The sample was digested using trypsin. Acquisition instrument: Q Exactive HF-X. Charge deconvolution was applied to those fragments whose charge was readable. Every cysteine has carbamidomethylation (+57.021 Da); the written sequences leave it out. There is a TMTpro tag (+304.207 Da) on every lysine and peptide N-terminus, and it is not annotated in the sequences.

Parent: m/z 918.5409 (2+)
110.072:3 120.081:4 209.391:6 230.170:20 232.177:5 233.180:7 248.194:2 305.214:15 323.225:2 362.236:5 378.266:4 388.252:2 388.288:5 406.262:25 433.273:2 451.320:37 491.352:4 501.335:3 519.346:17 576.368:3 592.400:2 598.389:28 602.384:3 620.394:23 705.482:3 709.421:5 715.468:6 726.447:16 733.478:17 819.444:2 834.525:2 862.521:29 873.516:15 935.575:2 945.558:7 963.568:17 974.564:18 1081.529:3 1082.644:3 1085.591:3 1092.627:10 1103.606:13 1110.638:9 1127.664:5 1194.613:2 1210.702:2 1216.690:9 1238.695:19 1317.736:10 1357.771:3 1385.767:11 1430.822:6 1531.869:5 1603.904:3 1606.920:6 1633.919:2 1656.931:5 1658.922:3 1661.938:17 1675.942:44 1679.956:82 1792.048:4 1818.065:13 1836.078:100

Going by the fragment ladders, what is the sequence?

The precursor, m/z 918.5409 with charge state 2+, has neutral mass 1835.067 Da.

With water plus a proton (19.018) as the starting point, the y ladder from the C-terminus reads:
y1 451.320: +432.302 = K(+304.21)
y2 598.389: +147.069 = F
y3 726.447: +128.058 = Q
y4 873.516: +147.069 = F
y5 974.564: +101.048 = T
y6 1103.606: +129.042 = E
y7 1216.690: +113.084 = L/I
y8 1317.736: +101.046 = T
y9 1430.822: +113.086 = L/I
Last y -> MH+ (whole peptide): 405.25 = T with the terminal +304.21

b series read N-terminus first; origin at a proton (1.007):
b1 406.262: +405.255 = T with the terminal +304.21
b2 519.346: +113.084 = L/I
b3 620.394: +101.048 = T
b4 733.478: +113.084 = L/I
b5 862.521: +129.043 = E
b6 963.568: +101.047 = T
b7 1110.638: +147.070 = F
b8 1238.695: +128.057 = Q
b9 1385.767: +147.072 = F
Whole peptide (MH+, less water) minus the last b ion: 432.30 = K(+304.21)

Answer: the peptide is TLTLETFQFK, with calculated mass 1835.069 Da. The steps do not tell L from I, so the letters chosen there are not shown by the ladders.

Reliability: very strong, 99%
Ion assignments:
120.081	immonium F
305.214	tag ion
378.266	a1
406.262	b1
451.320	y1
491.352	a2
501.335	b2-H2O
519.346	b2
592.400	a3
598.389	y2
602.384	b3-H2O
620.394	b3
705.482	a4
709.421	y3-NH3
715.468	b4-H2O
726.447	y3
733.478	b4
834.525	a5
862.521	b5
873.516	y4
935.575	a6
945.558	b6-H2O
963.568	b6
974.564	y5
1082.644	a7
1085.591	y6-H2O
1092.627	b7-H2O
1103.606	y6
1110.638	b7
1210.702	a8
1216.690	y7
1238.695	b8
1317.736	y8
1357.771	a9
1385.767	b9
1430.822	y9
1836.078	p